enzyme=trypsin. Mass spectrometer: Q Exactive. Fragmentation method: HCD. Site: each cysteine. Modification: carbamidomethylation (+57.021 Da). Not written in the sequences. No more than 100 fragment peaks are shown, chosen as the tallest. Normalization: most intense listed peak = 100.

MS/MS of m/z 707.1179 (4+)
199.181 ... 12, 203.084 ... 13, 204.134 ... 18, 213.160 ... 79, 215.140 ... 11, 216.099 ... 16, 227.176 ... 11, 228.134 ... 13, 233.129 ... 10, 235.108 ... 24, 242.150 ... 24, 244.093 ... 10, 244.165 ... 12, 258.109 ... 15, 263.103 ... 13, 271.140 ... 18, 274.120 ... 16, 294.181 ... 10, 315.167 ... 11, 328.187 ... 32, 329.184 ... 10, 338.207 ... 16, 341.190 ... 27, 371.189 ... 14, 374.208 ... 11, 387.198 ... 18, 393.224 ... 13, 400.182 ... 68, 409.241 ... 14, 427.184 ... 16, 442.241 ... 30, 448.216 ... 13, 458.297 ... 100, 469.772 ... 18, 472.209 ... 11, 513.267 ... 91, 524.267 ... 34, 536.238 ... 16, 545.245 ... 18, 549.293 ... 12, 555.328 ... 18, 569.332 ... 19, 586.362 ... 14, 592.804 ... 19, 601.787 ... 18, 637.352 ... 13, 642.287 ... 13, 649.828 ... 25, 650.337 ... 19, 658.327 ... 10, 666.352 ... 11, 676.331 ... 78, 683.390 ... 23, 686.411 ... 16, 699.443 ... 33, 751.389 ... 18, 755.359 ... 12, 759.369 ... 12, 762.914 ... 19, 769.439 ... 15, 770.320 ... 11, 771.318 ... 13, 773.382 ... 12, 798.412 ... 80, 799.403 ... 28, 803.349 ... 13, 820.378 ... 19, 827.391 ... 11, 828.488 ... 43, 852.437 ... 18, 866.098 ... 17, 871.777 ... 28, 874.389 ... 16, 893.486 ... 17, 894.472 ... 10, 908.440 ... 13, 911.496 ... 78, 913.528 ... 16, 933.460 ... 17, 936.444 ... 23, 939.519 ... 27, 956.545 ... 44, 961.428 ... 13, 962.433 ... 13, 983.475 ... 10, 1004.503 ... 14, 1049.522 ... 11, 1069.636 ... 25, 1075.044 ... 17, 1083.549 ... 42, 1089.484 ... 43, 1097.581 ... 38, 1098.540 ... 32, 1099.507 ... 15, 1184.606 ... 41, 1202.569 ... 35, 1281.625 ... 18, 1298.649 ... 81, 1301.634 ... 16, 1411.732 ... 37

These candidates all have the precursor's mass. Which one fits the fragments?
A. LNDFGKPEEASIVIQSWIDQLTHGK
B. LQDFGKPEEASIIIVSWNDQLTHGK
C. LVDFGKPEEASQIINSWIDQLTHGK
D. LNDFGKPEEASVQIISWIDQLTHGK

Answer: C
Matched fragment ions of the b and y series: 14 for A, 11 for B, 20 for C and 12 for D.

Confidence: 0.99
Labelled peaks:
- y2, 204.13
- y3, 341.19
- y4, 442.24
- y5, 555.33
- y6, 683.39
- y7, 798.41
- y8, 911.50
- y9, 1097.58
- y9++, 549.29
- y10, 1184.61
- y10++, 592.80
- y11, 1298.65
- y11++, 649.83
- y12, 1411.73
- y13++, 762.91
- y19++, 1083.55
- y23+++, 871.78
- b2, 213.16
- b3, 328.19
- b12, 1301.63
- y6-NH3, 666.35
- y8-H2O, 893.49
- y8-NH3, 894.47
- y11-NH3, 1281.63
- y19-NH3++, 1075.04
- internal-INS, 315.17
- internal-SQI, 329.18
- internal-PEEA, 427.18
- internal-DFGK, 448.22